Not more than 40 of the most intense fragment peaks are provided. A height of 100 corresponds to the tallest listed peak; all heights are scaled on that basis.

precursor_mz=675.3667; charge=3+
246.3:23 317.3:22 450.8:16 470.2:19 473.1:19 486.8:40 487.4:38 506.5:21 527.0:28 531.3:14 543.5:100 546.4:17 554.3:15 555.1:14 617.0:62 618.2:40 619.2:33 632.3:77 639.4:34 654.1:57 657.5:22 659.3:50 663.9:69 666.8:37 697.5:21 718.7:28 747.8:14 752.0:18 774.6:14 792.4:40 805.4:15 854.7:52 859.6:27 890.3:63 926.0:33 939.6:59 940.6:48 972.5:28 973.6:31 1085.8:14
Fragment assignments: 246.3 y2 +AR | 317.3 y3 +A | 531.3 y5 +DV | 632.3 y6 +T | 792.4 y7 +C[+57.0215] | 939.6 y8 +F | 470.2 y8 2+ | 527.0 y9 2+ +L | 859.6 b7 | 972.5 b8 +I | 486.8 b8 2+ | 1085.8 b9 +L | 543.5 b9 2+ | 617.0 b10 2+ +F | 747.8 b12 2+ +C[+57.0215]T | 854.7 b14 2+ +DV | 890.3 b15 2+ +A | 774.6 a6 or y7-H2O
Leading candidate: [+229.1629]-FIGAPSGILFC[+57.0215]TDVAAR, probability 99%
Theoretical neutral mass: 2023.0764 Da
Mass error: +0.9 ppm
Matched intensity: 51%
Cleavages seen: 8 of 16
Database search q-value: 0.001
Taxon: Paratrimastix pyriformis
Stretches of unproven order: F1-G7, D13-V14, A16-R17

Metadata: Organism: Paratrimastix pyriformis. Recorded for this sample: material: cells; tmt channels: differential centrifugation subcellular fractions (LOPIT). Proteins were digested with trypsin. MS2 spectra: CID, acquired on Orbitrap Fusion. Fragment m/z values are accurate only to about 0.5.